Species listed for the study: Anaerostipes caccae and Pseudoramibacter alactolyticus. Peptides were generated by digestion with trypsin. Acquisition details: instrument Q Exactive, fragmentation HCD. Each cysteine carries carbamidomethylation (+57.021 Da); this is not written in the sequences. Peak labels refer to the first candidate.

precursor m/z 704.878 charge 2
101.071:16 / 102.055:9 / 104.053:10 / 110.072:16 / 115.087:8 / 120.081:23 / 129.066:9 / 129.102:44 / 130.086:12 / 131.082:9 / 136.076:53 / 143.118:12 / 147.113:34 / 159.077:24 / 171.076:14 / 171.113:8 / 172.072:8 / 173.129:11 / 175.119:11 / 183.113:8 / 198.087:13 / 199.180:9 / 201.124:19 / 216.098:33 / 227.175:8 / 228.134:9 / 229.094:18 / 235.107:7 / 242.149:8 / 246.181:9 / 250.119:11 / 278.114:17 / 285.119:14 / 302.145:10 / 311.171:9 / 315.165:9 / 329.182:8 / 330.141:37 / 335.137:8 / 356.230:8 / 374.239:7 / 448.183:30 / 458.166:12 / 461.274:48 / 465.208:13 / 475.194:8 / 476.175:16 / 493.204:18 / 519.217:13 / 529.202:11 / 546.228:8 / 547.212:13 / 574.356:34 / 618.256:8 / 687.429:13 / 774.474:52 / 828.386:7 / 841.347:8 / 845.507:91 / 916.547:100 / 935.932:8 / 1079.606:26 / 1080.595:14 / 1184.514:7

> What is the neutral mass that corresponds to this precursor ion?
Result 1407.741 Da; calc: (m/z − 1.00728) × 2.

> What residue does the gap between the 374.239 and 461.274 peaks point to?
With a residue mass of 87.032, serine (S) matches the gap of 87.035.

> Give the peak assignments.
ion	m/z
y1 +K	147.113
y2 +V	246.181
y3 +Q	374.239
y4 +S	461.274
y5 +L	574.356
y7 +SI	774.474
y8 +A	845.507
y9 +A	916.547
y10 +Y	1079.606
b2 +TG	159.077
b3 +G	216.098
b4 +N	330.141
b5 +Y	493.204
y1-H2O	129.102
y1-NH3	130.086
y3-H2O	356.230
b3-H2O	198.087
b5-H2O	475.194
b5-NH3	476.175
b6-H2O	546.228
b6-NH3	547.212
b7-NH3	618.256
a2	131.082
a4	302.145
a5	465.208
internal GN	172.072
internal SI-CO	173.129
internal SI-H2O	183.113
internal IL-CO	199.180
internal SI	201.124
internal IL	227.175
internal QV	228.134
internal GGN	229.094
internal YA	235.107
internal NY-CO	250.119
internal NY	278.114
internal LSQ-H2O	311.171
internal SQV	315.165
internal LSQ	329.182
internal GNY	335.137
imm(Q)	101.071
imm(Y)	136.076

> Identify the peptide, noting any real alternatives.
TGGNYAASILSQVK - secure, 99%